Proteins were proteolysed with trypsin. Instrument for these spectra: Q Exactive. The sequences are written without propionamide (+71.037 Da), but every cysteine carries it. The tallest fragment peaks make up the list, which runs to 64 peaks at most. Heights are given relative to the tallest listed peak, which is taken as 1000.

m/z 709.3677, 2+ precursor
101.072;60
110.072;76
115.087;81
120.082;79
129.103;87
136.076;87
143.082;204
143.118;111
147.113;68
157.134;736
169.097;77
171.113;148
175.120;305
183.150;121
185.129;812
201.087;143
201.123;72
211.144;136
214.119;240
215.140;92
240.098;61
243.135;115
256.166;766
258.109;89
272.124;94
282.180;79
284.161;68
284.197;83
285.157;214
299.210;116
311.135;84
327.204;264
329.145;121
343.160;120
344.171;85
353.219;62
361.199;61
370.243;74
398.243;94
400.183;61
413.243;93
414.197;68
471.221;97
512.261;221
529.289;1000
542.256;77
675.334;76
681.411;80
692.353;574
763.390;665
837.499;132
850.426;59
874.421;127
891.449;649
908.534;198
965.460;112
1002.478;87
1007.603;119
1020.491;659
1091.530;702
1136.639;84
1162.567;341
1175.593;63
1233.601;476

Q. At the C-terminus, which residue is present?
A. Arginine [R].

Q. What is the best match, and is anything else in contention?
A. AIAAAEQAYPAWR - secure

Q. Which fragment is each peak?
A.
imm(Q)	101.072
int(AA-CO)	115.087
imm(Y)	136.076
int(AA)	143.082
a2	157.134
int(PA)	169.097
y1	175.120
b2	185.129
int(AE)	201.087
int(AAA)	214.119
int(EQ-H2O)	240.098
b3	256.166
int(EQ)	258.109
int(AAE)	272.124
a4	299.210
int(AEQ-H2O)	311.135
b4	327.204
int(AEQ)	329.145
int(AAAE)	343.160
y2-NH3	344.171
y2	361.199
a5	370.243
b5	398.243
int(AAEQ)	400.183
y4-NH3	512.261
y4	529.289
y5	692.353
y6	763.390
y7-NH3	874.421
y7	891.449
y8-H2O	1002.478
y8	1020.491
y9	1091.530
y10	1162.567
y11	1233.601

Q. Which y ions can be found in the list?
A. y1, y2, y4, y5, y6, y7, y8, y9, y10 and y11.

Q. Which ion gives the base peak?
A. The ion y4 gives the peak at m/z 529.289; it corresponds to the last 4 residues (PAWR), charge 1+.

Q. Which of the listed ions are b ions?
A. b2, b3, b4 and b5.